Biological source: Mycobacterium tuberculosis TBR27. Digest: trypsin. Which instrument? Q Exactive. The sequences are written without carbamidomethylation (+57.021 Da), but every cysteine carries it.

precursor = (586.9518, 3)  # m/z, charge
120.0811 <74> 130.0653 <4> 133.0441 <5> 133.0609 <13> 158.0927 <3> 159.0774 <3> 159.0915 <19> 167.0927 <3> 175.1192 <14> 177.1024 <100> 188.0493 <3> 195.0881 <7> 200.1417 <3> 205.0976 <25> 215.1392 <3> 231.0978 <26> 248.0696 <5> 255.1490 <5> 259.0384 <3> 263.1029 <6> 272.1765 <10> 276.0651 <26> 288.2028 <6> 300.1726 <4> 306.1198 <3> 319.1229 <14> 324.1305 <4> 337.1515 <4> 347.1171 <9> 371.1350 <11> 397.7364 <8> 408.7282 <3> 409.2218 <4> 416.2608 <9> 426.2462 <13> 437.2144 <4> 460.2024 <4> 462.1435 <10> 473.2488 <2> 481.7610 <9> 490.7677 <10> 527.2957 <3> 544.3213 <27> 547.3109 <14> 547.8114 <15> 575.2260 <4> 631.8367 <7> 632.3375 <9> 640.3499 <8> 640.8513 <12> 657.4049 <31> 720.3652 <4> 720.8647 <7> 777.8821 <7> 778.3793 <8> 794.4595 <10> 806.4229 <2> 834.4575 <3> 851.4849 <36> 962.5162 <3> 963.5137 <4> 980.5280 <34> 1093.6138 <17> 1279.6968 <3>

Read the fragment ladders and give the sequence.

The 3+ precursor ion, m/z 586.9518, has neutral mass 1757.834 Da.

y series from the C-terminal end, starting value H2O + H+ (19.018):
y1 175.1192: +156.1014 = R
y2 288.2028: +113.0836 = L/I
y3 416.2608: +128.0580 = Q
y4 544.3213: +128.0605 = Q
y5 657.4049: +113.0836 = L/I
y6 794.4595: +137.0546 = H
y7 851.4849: +57.0254 = G
y8 980.5280: +129.0431 = E
y9 1093.6138: +113.0858 = L/I
y10 1279.6968: +186.0830 = W
Gap between the last y ion and the whole peptide (MH+): 479.14 = a stretch that the mass alone does not identify

These singly charged ions give only part of the sequence: [gap 479.14]WLEGHLQQLR. I and L are not distinguished.

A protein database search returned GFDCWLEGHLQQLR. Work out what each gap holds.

479.14 Da is GFDC[Carbamidomethyl], whose residues add up to 479.147.
Calculated mass 1757.831 Da; observed 1757.834 Da.

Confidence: firm
Peaks accounted for:
* 175.1192 = y1
* 288.2028 = y2
* 416.2608 = y3
* 544.3213 = y4
* 657.4049 = y5
* 794.4595 = y6
* 397.7364 = y6++
* 851.4849 = y7
* 426.2462 = y7++
* 980.5280 = y8
* 490.7677 = y8++
* 1093.6138 = y9
* 547.3109 = y9++
* 1279.6968 = y10
* 640.3499 = y10++
* 720.3652 = y11++
* 777.8821 = y12++
* 205.0976 = b2
* 158.0927 = y1-NH3
* 527.2957 = y4-NH3
* 834.4575 = y7-NH3
* 962.5162 = y8-H2O
* 481.7610 = y8-H2O++
* 631.8367 = y10-NH3++
* 462.1435 = b4-H2O
* 177.1024 = a2
* 167.0927 = int GH-CO
* 195.0881 = int GH
* 248.0696 = int DC-CO
* 263.1029 = int FD
* 272.1765 = int WL-CO
* 276.0651 = int DC
* 300.1726 = int WL
* 306.1198 = int EGH-H2O
* 319.1229 = int CW-CO
* 324.1305 = int EGH
* 347.1171 = int CW
* 437.2144 = int LEGH
* 460.2024 = int CWL
* 575.2260 = int DCWL
* 120.0811 = imm(F)
* 133.0441 = imm(C(cam))
* 159.0915 = imm(W)
* 547.8114 = y9++ M+1
* 632.3375 = y10-NH3++ M+1
* 640.8513 = y10++ M+1
* 778.3793 = y12++ M+1